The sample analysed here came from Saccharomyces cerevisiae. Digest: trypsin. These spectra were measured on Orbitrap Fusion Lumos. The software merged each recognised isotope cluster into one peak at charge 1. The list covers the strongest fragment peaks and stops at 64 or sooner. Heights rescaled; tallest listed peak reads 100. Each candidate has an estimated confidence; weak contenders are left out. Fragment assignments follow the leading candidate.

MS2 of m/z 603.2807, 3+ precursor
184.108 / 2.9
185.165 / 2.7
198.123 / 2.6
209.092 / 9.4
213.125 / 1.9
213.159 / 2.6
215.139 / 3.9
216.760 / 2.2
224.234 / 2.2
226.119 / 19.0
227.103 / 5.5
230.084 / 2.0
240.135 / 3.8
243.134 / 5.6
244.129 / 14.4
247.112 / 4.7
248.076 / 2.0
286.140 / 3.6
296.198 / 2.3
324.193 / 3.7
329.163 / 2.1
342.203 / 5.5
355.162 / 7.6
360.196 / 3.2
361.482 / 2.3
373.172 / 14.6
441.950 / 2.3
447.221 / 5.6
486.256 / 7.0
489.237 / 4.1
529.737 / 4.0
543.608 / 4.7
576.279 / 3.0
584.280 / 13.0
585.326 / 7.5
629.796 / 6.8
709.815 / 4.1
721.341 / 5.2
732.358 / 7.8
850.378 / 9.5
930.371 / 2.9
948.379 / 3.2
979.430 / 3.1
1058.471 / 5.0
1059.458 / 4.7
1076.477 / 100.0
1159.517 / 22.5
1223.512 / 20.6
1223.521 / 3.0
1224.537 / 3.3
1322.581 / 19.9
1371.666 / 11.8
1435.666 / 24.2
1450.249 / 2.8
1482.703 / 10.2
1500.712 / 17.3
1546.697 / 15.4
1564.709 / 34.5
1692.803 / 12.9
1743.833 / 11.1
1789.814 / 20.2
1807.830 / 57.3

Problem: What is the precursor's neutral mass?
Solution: Multiplying (m/z − 1.00728) by 3 gives a neutral mass of 1806.820 Da.

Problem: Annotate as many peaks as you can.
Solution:
- 1076.477: y9
- 1807.830: parent
- 1564.709: y13
- 1435.666: y12
- 1159.517: y10-CH4SO
- 1223.512: y10
- 1322.581: y11
- 226.119: b2-H2O
- 1500.712: y13-CH4SO
- 1546.697: y13-H2O
- 373.172: b3
- 244.129: b2
- 584.280: y5
- 1692.803: y14
- 1371.666: y12-CH4SO
- 850.378: y7
- 732.358: b6
- 355.162: b3-H2O
- 585.326: b5
- 486.256: b4
- 243.134: internal-EI
- 447.221: y4
- 342.203: internal-EIV
- 227.103: b2-NH3
- 721.341: y6
- 1058.471: y9-H2O
- 247.112: internal-VM[Oxidation]
- 1059.458: y9-NH3
- 489.237: internal-EIVM[Oxidation]
- 529.737: y9-H2O²⁺
- 215.139: internal-EI-CO
- 324.193: internal-EIV-H2O
- 360.196: internal-IVM[Oxidation]
- 979.430: y8
- 185.165: internal-IV-CO
- 213.159: internal-IV

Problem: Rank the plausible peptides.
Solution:
1. DKEIVM[Oxidation]PEEHHGNEK, 0.99